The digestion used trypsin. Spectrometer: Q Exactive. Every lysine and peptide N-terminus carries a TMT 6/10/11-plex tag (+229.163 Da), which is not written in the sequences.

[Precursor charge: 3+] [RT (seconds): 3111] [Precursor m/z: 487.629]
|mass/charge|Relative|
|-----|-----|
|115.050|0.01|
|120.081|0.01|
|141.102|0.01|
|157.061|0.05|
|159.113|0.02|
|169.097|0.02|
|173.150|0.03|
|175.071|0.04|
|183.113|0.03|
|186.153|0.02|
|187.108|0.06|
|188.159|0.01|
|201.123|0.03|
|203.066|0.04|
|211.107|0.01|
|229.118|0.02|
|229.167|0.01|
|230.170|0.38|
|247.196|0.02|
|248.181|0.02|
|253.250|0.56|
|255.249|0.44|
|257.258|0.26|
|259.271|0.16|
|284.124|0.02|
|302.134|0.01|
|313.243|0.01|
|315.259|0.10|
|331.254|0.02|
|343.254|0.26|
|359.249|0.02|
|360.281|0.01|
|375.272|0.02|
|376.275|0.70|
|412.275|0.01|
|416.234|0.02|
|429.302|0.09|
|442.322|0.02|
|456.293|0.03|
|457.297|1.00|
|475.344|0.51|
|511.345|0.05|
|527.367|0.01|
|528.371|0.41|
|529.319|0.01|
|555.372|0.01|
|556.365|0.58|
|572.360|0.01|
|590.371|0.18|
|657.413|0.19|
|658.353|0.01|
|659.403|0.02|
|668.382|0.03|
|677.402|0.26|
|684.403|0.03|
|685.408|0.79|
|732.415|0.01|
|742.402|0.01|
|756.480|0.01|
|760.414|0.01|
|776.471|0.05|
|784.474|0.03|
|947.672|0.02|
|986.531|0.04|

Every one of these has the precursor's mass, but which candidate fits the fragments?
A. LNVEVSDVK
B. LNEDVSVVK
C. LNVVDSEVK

Option A.

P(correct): 0.99
Ions assigned:
y1	376.275
y2	475.344
y3	590.371
y4	677.402
y5	776.471
b1	343.254
b2	457.297
b3	556.365
b4	685.408
b5	784.474
b7	986.531
y1-NH3	359.249
y3-H2O	572.360
b4-NH3	668.382
a1	315.259
a2	429.302
a3	528.371
a4	657.413
a5	756.480
int VS-CO	159.113
int VS-H2O	169.097
int SD-CO	175.071
int VS	187.108
int VE-CO	201.123
int SD	203.066
int VE-H2O	211.107
int VE	229.118
int VSD-H2O	284.124
int VSD	302.134
intact tag	230.170